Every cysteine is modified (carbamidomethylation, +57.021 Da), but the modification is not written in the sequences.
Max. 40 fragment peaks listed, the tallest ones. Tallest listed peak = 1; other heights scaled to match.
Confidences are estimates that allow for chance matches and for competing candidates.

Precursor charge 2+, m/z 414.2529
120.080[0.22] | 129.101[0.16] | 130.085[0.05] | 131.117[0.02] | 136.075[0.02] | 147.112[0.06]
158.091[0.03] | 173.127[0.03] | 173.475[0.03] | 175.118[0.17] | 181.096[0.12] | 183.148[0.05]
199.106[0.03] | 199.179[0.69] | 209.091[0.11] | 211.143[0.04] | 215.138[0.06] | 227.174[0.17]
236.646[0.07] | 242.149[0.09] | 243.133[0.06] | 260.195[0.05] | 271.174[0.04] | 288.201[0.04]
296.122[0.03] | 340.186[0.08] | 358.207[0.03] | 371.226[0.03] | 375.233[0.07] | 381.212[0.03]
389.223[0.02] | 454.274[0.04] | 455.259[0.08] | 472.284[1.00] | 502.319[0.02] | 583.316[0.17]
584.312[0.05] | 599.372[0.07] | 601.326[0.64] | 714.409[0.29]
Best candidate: IIEPISR
Posterior probability: 90%
Could also be: IIEPSIR (prob. 5%)
Two adjacent residues could be the other way round.
Modified residues: none | Calculated monoisotopic mass: 826.4913 Da | Intensity explained: 74% | From protein: Meckelin (H4Q32_017548, A0ABQ8LY39) | Protein positions: 879-885 | Organism: Labeo rohita | Observed mass: 826.491 Da | Order not shown by the fragments: I5-S6
Fragment annotation for the first candidate: 472.284 (y(4)) | 199.179 (a(2)) | 601.326 (y(5)) | 714.409 (y(6)) | 175.118 (y(1)) | 227.174 (b(2)) | 583.316 (y(5)-H2O) | 455.259 (y(4)-NH3) | 340.186 (int IEP) | 375.233 (y(3)) | 236.646 (y(4)^2+) | 215.138 (int IE-CO) | 243.133 (int IE) | 183.148 (int PI-CO) | 454.274 (y(4)-H2O) | 211.143 (int PI) | 358.207 (y(3)-NH3) | 158.091 (y(1)-NH3)

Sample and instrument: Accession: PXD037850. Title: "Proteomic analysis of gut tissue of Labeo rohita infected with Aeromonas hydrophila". Sampled organism(s): Labeo rohita. Experimental condition: material: intestine tissue; treatment: vehicle (PBS injection); time: 48 hours post infection. The digest was prepared with trypsin. The mass spectrometer used was Orbitrap Fusion, with HCD as the fragmentation method.